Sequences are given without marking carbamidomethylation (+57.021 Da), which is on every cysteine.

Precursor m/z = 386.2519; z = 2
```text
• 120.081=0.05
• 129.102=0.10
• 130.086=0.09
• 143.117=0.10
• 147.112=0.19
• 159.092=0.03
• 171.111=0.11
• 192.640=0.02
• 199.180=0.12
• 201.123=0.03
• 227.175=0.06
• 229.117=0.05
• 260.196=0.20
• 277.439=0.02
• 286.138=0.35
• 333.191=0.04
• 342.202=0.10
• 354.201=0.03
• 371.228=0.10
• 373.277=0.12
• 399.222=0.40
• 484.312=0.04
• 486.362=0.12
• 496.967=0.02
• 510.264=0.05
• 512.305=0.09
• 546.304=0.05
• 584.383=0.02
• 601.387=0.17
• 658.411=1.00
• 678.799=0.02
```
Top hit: LGDILIK
Confidence in the match: 0.95
Modifications: none
Elemental formula: C36H66N8O10
Calculated mass: 770.4902 Da
Precursor error: -1.2 ppm
Cleavages seen: 6 of 6
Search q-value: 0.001
Observed mass: 770.489 Da
Residues whose order the peaks leave open: none
Explained peaks: 658.411 -> y(6); 399.222 -> b(4); 286.138 -> b(3); 260.196 -> y(2); 147.112 -> y(1); 601.387 -> y(5); 373.277 -> y(3); 486.362 -> y(4); 199.180 -> internal IL-CO; 171.111 -> b(2); 129.102 -> y(1)-H2O; 143.117 -> a(2); 371.228 -> a(4); 342.202 -> internal DIL; 512.305 -> b(5); 130.086 -> y(1)-NH3; 227.175 -> internal IL; 229.117 -> internal DI; 484.312 -> a(5); 201.123 -> internal DI-CO

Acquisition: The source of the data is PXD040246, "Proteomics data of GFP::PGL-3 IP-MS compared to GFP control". The sample under study is from Caenorhabditis elegans. Protease: trypsin. How were the spectra acquired? On Orbitrap Exploris 480, using HCD.